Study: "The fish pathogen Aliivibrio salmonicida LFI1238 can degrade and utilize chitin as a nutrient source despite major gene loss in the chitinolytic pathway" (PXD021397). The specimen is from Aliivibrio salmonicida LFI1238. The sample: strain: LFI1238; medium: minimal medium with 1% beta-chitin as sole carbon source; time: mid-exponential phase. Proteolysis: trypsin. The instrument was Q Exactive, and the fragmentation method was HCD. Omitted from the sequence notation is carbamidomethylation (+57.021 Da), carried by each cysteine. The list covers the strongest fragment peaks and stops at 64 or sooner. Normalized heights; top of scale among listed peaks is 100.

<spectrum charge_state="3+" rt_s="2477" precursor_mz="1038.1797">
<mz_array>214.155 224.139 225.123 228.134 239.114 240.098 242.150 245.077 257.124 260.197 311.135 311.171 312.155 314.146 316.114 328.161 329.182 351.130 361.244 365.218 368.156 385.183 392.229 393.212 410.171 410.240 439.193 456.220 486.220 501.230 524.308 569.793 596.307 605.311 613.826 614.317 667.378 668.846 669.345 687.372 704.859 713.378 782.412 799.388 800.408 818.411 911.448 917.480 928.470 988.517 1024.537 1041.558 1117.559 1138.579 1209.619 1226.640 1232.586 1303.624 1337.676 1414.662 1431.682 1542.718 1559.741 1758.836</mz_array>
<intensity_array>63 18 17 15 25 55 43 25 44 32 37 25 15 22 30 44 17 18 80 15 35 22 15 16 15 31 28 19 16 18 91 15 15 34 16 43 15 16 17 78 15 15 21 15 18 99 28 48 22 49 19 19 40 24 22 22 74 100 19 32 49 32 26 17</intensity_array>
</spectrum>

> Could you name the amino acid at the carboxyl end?
It is lysine (K).

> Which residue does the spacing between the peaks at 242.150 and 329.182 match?
The peaks are 87.032 apart, matching serine (S) with residue mass 87.032.

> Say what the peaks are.
y2+ +LK = 260.197 | y3+ +T = 361.244 | y4+ +Y = 524.308 | y5+ +Y = 687.372 | y6+ +M = 818.411 | y7+ +V = 917.480 | y8+ +A = 988.517 | y9+ +E = 1117.559 | y10+ +D = 1232.586 | y11+ +A = 1303.624 | y12+ +Q = 1431.682 | y13+ +Q = 1559.741 | y15+ +AQ = 1758.836 | b2+ +QL = 242.150 | b3+ +S = 329.182 | b8+ = 928.470 | b9+ +L = 1041.558 | b11+ +NA = 1226.640 | b11++ = 613.826 | y6-H2O+ = 800.408 | y12-NH3+ = 1414.662 | y13-NH3+ = 1542.718 | b2-H2O+ = 224.139 | b2-NH3+ = 225.123 | b3-H2O+ = 311.171 | b3-NH3+ = 312.155 | b4-H2O+ = 410.240 | b6-NH3+ = 667.378 | b7-NH3+ = 782.412 | b8-NH3+ = 911.448 | b9-NH3+ = 1024.537 | b10-NH3+ = 1138.579 | b10-NH3++ = 569.793 | b11-NH3+ = 1209.619 | b11-NH3++ = 605.311 | b12-NH3+ = 1337.676 | b12-H2O++ = 668.846 | b13-NH3++ = 704.859 | a2+ = 214.155 | internal LN = 228.134 | internal DE = 245.077 | internal QQ = 257.124 | internal NAQ = 314.146 | internal ADE = 316.114 | internal QAQ = 328.161 | internal QQQ = 385.183 | internal QAQQ = 456.220 | internal QDEL = 486.220 | internal KQDE = 501.230 | b12-H2O++ isotope = 669.345

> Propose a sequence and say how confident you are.
  QLSVKQDELNAQAQQQADEAVMYYTLK | 99%

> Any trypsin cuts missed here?
Count: 1. Location: after K5.

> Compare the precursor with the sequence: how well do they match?
The calculated m/z comes out at 1038.1800, for an error of -0.3 ppm.

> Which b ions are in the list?
b2, b3, b8, b9 and b11.

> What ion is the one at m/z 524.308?
Assignment for m/z 524.308: y4+, i.e. the last 4 residues (YTLK), charge 1+.